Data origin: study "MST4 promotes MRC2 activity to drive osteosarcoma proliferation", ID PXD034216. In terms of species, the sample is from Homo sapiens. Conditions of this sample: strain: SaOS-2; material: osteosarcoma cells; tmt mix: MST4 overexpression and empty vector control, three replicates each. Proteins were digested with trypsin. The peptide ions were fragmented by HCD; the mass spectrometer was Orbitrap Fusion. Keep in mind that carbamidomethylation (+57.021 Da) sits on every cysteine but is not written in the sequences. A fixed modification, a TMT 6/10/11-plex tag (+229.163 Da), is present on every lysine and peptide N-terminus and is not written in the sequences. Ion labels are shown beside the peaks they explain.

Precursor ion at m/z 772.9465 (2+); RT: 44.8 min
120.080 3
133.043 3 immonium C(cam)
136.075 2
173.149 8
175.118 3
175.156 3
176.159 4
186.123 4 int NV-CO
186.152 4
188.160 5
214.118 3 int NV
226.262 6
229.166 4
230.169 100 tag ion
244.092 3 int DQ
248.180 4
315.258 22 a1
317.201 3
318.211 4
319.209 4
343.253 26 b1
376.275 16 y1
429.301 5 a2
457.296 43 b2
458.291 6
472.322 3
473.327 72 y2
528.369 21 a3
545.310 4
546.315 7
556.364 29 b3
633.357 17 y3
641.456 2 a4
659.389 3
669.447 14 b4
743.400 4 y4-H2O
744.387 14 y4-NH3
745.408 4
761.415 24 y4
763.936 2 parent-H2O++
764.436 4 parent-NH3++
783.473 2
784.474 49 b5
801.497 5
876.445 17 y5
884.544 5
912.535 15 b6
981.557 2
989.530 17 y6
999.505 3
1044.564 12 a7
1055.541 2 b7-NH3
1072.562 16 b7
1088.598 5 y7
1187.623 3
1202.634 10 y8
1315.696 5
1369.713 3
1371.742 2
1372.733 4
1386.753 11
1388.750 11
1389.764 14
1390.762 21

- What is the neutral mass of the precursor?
  Mass (neutral) 1543.878 Da, computed as (m/z − 1.00728) × 2.

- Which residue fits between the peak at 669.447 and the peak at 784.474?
  It works out to 115.027, which fits aspartate (D) (residue mass 115.027).

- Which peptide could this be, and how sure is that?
  1) LNVLDQCPK, probability 0.99

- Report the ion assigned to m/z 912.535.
  m/z 912.535 is identified as b6, representing the first 6 residues (LNVLDQ), charge 1+.

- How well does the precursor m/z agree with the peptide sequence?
  That is an error of -0.9 ppm, since the calculated m/z is 772.9472.

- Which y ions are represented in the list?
  y1, y2, y3, y4, y5, y6, y7 and y8.